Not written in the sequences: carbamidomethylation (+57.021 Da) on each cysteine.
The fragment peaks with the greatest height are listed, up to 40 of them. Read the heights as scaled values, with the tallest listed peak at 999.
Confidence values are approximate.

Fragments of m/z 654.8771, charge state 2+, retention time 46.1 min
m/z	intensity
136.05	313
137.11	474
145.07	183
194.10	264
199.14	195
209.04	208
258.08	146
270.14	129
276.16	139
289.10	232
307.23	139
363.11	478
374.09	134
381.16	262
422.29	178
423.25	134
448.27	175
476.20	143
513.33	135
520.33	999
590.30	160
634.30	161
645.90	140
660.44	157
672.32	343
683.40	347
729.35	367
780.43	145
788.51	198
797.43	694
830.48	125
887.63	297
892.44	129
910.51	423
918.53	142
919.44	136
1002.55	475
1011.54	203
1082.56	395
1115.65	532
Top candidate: GK[Label:13C(6)15N(2)]LDVQFSGLTK[Label:13C(6)15N(2)]
Posterior probability: 99%
Modified residues: a heavy SILAC label on K2 and a heavy SILAC label on K12 | Elemental formula: C46[13C]12H97N11[15N]4O18 | Monoisotopic mass: 1307.7420 Da | Cleavages seen: 6 of 11 | Protein match: Filamin-A (FLNA, P21333) | Residues: 905-916 | Order not fixed by the main ion series: G1-K2, S8-K12
Identified fragments:
137.11 y1-18
194.10 b2
289.10 b3-18
307.23 b3
422.29 b4
513.33 y5
645.90 precursor-18(2+)
660.44 y6
788.51 y7
887.63 y8
1002.55 y9
1115.65 y10

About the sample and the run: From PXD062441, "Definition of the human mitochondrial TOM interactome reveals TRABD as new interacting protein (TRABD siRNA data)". Taxonomy: Homo sapiens. The sample: strain: HEK293 Flp-In T-REx; material: whole cell lysate; medium: SILAC DMEM high glucose with 10% dialyzed FBS; time: 72 h after siRNA transfection; silac mix: TRABD siRNA versus non-targeting siRNA. Proteins were proteolysed with trypsin. Precursors were fragmented using HCD; instrument: Orbitrap Ascend. Low-resolution MS/MS; allow 0.5 m/z on fragment masses.